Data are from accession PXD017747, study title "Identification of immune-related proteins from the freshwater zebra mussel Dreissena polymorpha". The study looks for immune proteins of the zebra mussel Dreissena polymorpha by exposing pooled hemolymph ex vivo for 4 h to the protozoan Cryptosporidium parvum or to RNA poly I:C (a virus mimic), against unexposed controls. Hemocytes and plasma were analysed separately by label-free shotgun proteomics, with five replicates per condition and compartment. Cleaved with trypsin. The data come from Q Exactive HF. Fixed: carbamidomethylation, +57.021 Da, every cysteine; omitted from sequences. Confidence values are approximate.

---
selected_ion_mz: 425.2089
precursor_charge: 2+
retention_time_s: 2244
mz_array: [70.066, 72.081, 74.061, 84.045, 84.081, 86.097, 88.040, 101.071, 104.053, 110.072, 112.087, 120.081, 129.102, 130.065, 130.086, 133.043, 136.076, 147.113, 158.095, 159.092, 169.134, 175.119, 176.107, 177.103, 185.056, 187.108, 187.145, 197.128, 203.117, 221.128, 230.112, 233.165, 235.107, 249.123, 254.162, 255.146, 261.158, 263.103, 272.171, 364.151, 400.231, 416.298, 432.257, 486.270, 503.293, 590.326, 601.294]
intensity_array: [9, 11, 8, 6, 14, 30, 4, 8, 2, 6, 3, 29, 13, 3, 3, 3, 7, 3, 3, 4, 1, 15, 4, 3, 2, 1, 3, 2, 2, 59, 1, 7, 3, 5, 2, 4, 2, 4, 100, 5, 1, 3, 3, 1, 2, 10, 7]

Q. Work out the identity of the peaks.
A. {"y1": 175.119, "y2": 272.171, "y4": 486.270, "y5": 601.294, "b2": 249.123, "b3": 364.151, "y1-NH3": 158.095, "y2-H2O": 254.162, "y2-NH3": 255.146, "a1": 74.061, "a2": 221.128, "internal FD-CO": 235.107, "internal FD": 263.103, "imm. P": 70.066, "imm. V": 72.081, "imm. D": 88.040, "imm. R-NH3": 112.087, "imm. F": 120.081}

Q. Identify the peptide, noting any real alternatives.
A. TFDVDPR (probable)